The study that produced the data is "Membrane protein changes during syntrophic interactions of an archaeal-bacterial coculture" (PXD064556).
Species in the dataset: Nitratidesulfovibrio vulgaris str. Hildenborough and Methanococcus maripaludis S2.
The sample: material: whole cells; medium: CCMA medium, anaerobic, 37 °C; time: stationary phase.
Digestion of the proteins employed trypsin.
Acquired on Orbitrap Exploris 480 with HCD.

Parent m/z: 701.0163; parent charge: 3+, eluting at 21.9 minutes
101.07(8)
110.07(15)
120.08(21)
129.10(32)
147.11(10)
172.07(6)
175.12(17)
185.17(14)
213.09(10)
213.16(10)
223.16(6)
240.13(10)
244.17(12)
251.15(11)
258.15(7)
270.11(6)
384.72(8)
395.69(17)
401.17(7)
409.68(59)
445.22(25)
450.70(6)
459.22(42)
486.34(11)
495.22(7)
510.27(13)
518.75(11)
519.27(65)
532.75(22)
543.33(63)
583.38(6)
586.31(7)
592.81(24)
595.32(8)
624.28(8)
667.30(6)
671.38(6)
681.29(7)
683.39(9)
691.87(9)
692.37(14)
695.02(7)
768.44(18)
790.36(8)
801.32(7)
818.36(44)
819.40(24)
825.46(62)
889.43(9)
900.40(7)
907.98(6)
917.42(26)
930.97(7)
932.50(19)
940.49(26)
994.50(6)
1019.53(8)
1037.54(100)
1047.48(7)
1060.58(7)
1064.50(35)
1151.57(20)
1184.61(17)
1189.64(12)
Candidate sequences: {"NGDSHLGHVFPDGPQPTGLR": "99%"}
Modified residues: none
Molecular formula: C91H137N29O29
Backbone bonds with an ion: 12 of 19
From protein: Peptide methionine sulfoxide reductase MsrB (msrB, Q72EK2)
Taxon: Nitratidesulfovibrio vulgaris
Peak annotations:
101.07(8) (imm Q)
110.07(15) (imm H)
120.08(21) (imm F)
129.10(32) (n/a)
147.11(10) (n/a)
172.07(6) (b2)
175.12(17) (y1)
185.17(14) (n/a)
213.09(10) (PD internal)
213.16(10) (n/a)
223.16(6) (HL-CO internal)
240.13(10) (n/a)
244.17(12) (n/a)
251.15(11) (HL internal)
258.15(7) (n/a)
270.11(6) (PDG internal)
384.72(8) (y7(2+))
395.69(17) (n/a)
401.17(7) (b8-NH3(2+))
409.68(59) (b8(2+))
445.22(25) (n/a)
450.70(6) (b9-NH3(2+))
459.22(42) (b9(2+))
486.34(11) (n/a)
495.22(7) (PDGPQ internal)
510.27(13) (y10-H2O(2+))
518.75(11) (n/a)
519.27(65) (y10(2+))
532.75(22) (b10(2+))
543.33(63) (y5)
583.38(6) (n/a)
586.31(7) (n/a)
592.81(24) (y11(2+))
595.32(8) (n/a)
624.28(8) (b6)
667.30(6) (b13(2+))
671.38(6) (y6)
681.29(7) (b7)
683.39(9) (n/a)
691.87(9) (n/a)
692.37(14) (n/a)
695.02(7) (precursor-H2O(3+))
768.44(18) (y7)
790.36(8) (a8)
801.32(7) (b8-NH3)
818.36(44) (b8)
819.40(24) (n/a)
825.46(62) (y8)
889.43(9) (a9)
900.40(7) (b9-NH3)
907.98(6) (n/a)
917.42(26) (b9)
930.97(7) (n/a)
932.50(19) (n/a)
940.49(26) (y9)
994.50(6) (n/a)
1019.53(8) (y10-H2O)
1037.54(100) (y10)
1047.48(7) (b10-NH3)
1060.58(7) (n/a)
1064.50(35) (b10)
1151.57(20) (n/a)
1184.61(17) (y11)
1189.64(12) (n/a)